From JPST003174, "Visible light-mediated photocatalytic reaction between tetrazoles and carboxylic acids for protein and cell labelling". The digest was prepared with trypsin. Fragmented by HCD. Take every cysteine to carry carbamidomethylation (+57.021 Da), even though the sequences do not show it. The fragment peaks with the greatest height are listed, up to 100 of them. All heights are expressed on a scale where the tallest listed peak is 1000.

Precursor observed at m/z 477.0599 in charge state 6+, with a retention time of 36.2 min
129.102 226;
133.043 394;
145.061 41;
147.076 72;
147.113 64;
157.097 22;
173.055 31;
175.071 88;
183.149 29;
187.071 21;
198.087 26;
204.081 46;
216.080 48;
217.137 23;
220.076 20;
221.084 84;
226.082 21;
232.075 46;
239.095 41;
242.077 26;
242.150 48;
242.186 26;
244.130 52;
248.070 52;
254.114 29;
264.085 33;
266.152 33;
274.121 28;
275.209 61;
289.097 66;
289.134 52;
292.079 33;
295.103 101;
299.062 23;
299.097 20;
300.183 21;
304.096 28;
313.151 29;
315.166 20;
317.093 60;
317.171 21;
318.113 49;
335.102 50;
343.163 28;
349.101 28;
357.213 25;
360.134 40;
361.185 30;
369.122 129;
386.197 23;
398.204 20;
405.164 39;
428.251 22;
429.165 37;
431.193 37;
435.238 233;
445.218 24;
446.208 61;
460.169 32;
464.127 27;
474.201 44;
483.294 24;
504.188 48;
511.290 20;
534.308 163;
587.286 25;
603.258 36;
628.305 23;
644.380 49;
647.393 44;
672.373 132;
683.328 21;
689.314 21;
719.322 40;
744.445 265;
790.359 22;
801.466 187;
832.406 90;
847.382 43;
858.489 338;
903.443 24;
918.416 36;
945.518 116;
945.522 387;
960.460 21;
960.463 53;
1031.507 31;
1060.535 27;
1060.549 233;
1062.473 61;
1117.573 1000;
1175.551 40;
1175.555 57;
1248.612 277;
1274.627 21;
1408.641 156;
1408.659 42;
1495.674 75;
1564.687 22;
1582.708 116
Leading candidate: IKDAMICAGASGVSSCMGDSGGPLVCKK selected as M+1
Match confidence: confident, 99%
Modifications: only the fixed ones | Molecular formula: C115H198N34O40S5 | Calculated mass: 2855.3108 Da | Measured neutral mass: 2856.316 Da (M+1 peak)
Peaks accounted for:
y1-H2O: 129.102
C(cam) immonium: 133.043
internal SG: 145.061
internal SS-CO: 147.076
y1: 147.113
internal GV: 157.097
internal GD: 173.055
internal SS: 175.071
internal DA: 187.071
internal CA-CO: 204.081
internal SC-CO: 220.076
internal CA: 232.075
b2: 242.186
internal KD: 244.130
internal SC: 248.070
internal CM-CO: 264.085
internal IC: 274.121
y2: 275.209
internal CAG: 289.097
internal CK: 289.134
internal CM: 292.079
internal MGD: 304.096
internal KDA: 315.166
internal SSC-H2O: 317.093
internal DAM: 318.113
internal SSC: 335.102
internal CMG: 349.101
b3: 357.213
internal CAGA: 360.134
internal MIC: 405.164
b4: 428.251
internal DAMI: 431.193
y3: 435.238
internal KDAM: 446.208
internal CMGD: 464.127
y4: 534.308
a6: 644.380
y5: 647.393
b6: 672.373
y6: 744.445
y7: 801.466
b7: 832.406
y8: 858.489
b8: 903.443
y9: 945.518
b9: 960.463
b10: 1031.507
y10: 1060.549
y11: 1117.573
b12: 1175.555
y12: 1248.612
b13: 1274.627
y13: 1408.641
y14: 1495.674
y15-H2O: 1564.687
y15: 1582.708